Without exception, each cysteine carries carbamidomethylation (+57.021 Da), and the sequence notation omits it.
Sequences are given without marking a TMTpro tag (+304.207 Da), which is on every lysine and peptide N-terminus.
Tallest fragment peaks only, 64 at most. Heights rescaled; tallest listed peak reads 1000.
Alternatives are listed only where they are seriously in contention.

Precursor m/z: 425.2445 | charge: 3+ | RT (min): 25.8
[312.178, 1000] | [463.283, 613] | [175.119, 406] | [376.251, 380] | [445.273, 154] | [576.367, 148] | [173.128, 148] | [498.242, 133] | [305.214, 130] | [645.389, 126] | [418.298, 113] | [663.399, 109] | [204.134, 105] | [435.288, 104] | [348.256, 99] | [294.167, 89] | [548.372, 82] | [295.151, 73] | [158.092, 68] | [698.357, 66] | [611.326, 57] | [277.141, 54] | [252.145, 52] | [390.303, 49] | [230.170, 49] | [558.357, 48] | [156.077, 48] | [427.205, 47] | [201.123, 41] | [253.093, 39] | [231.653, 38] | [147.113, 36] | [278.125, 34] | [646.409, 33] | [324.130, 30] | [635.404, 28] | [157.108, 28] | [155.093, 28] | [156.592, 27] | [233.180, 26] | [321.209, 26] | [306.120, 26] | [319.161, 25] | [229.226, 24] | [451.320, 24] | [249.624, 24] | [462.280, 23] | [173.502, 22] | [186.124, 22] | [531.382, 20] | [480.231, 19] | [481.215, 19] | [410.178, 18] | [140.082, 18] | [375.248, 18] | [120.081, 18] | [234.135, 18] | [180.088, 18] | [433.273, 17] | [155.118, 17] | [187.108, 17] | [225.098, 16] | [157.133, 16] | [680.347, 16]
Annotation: y1 +R at 175.119, y2 +H at 312.178, y2++ at 156.592, y3 +D at 427.205, y4 +A at 498.242, y4++ at 249.624, y5 +L at 611.326, y6 +S at 698.357, b1 +A at 376.251, b2 +S at 463.283, b3 +L at 576.367, b4 +S at 663.399, y1-H2O at 157.108, y1-NH3 at 158.092, y2-H2O at 294.167, y2-NH3 at 295.151, y3-NH3 at 410.178, y4-H2O at 480.231, y4-NH3 at 481.215, y6-H2O at 680.347, b2-H2O at 445.273, b3-H2O at 558.357, b4-H2O at 645.389, a1 at 348.256, a2 at 435.288, a3 at 548.372, a4 at 635.404, internal-SL-CO at 173.128, internal-SL at 201.123, internal-DH-CO at 225.098, internal-DH at 253.093, internal-ADH at 324.130, tag ion at 305.214
Candidates:
1. ASLSLADHR: secure, 99%
PTMs: only the fixed ones; Molecular formula: C48[13C]7H93N15[15N]2O17; Matched intensity: 81%; Backbone bonds with an ion: 8 of 8; Observed mass: 1272.712 Da; Stretches of unproven order: none

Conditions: The sample was sourced from Rattus norvegicus. Conditions of this sample: material: whole brain. Enzyme: trypsin. Acquired on Orbitrap Fusion with HCD.